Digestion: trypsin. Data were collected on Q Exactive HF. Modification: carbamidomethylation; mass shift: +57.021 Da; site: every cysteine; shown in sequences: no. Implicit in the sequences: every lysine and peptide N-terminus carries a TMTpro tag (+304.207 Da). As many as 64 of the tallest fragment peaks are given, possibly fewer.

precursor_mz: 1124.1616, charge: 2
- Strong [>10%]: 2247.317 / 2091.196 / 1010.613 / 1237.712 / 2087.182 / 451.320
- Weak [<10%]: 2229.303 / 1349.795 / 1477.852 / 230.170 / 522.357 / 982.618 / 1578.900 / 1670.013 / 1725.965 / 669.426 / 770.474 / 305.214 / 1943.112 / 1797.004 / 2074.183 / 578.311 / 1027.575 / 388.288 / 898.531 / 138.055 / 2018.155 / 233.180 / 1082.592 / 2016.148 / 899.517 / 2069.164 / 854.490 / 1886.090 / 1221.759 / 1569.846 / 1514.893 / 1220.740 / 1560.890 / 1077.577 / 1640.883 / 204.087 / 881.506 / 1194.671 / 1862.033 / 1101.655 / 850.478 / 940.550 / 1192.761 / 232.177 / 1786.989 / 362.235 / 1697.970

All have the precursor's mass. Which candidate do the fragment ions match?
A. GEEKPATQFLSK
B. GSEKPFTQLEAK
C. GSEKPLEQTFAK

Final answer: C, GSEKPLEQTFAK. Matched b and y fragment ions: 4 for A, 10 for B and 18 for C.

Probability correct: 0.99
Peak annotations: 451.320 y1 | 522.357 y2 | 669.426 y3 | 770.474 y4 | 898.531 y5 | 1027.575 y6 | 1237.712 y8 | 1670.013 y9 | 1886.090 y11 | 362.235 b1 | 578.311 b3 | 1010.613 b4 | 1220.740 b6 | 1349.795 b7 | 1477.852 b8 | 1578.900 b9 | 1725.965 b10 | 1797.004 b11 | 881.506 y5-NH3 | 1560.890 b9-H2O | 982.618 a4 | 1192.761 a6 | 1697.970 a10 | 2247.317 parent | 305.214 whole tag